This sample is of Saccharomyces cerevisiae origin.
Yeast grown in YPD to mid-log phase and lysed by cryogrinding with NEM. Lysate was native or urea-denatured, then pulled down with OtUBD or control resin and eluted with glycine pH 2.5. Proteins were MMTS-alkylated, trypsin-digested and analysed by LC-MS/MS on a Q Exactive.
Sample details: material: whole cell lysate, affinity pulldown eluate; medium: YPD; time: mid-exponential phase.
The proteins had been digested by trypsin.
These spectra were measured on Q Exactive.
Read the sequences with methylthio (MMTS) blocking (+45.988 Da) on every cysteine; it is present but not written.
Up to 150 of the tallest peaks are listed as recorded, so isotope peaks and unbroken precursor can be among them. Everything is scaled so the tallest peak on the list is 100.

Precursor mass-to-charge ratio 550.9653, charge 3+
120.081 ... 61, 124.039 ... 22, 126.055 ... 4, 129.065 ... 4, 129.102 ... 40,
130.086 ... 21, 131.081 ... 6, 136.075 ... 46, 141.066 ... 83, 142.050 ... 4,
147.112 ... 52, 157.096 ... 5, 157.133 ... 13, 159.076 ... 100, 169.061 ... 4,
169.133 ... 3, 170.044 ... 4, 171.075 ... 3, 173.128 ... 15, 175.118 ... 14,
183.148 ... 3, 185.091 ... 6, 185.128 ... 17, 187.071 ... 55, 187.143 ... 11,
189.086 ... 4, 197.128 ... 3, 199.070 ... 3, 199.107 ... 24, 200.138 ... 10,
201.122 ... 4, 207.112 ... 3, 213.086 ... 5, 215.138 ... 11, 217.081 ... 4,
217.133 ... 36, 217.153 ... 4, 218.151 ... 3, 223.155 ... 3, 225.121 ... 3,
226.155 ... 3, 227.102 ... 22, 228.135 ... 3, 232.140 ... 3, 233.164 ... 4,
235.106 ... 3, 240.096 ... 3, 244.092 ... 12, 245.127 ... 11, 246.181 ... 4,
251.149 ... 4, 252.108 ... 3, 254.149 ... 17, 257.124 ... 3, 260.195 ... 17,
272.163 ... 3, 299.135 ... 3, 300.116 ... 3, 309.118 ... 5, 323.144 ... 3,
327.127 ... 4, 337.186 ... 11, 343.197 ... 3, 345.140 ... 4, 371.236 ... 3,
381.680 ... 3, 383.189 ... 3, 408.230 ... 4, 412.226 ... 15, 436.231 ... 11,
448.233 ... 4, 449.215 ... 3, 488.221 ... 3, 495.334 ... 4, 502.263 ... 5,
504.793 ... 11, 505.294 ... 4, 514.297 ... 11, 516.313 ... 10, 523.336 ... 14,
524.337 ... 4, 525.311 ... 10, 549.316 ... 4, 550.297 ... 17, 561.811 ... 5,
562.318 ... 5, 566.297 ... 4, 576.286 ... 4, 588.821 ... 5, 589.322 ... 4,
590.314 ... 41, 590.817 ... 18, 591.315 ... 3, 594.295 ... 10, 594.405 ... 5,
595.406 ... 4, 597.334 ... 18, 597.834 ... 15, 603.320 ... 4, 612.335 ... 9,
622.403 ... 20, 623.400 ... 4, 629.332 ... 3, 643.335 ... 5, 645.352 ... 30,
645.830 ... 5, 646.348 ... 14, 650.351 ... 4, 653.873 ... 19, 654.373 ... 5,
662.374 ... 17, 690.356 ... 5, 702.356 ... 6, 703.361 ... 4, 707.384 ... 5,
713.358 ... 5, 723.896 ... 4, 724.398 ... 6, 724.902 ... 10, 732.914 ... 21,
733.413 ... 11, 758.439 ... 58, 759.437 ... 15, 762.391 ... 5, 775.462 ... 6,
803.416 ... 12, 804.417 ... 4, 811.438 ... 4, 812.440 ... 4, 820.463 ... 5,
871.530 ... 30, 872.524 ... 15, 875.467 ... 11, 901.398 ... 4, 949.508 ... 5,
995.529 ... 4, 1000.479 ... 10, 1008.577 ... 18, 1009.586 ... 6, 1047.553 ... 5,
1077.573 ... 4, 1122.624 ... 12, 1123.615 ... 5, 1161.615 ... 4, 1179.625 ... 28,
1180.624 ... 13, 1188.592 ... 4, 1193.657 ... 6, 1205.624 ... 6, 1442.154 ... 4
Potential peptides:
1. GEGTIANHLLEQQIK: high
Modified residues: none
Formula: C71H119N21O24
Explained intensity: 38%
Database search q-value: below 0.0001
Protein: Cell division cycle protein CDT1 (TAH11, P47112)
Protein positions: 274-288
Taxon: Saccharomyces cerevisiae
Precursor neutral mass: 1649.874 Da
Residues the ladder does not order: G1-E2
Matched peaks:
  159.076 a2
  758.439 y6
  187.071 b2
  147.112 y1
  129.102 y1-H2O
  645.352 y5
  871.530 y7
  130.086 y1-NH3
  732.914 y13++
  653.873 y11++
  1008.577 y8
  597.334 y10++
  260.195 y2
  759.437 y6 isotope
  597.834 y10++ isotope
  1122.624 y9
  244.092 b3
  504.793 y8++
  733.413 y13++ isotope
  436.231 int IANH
  516.313 y4
  1193.657 y10
  1009.586 y8 isotope
  724.398 y13-NH3++
  588.821 y10-NH3++
  561.811 y9++
  654.373 y11++ isotope
  505.294 y8++ isotope
  169.061 b2-H2O
  345.140 b4
  589.322 y10-NH3++ isotope
  327.127 b4-H2O
  723.896 y13-H2O++
  381.680 b8-H2O++
  343.197 int GTIA
  323.144 int ANH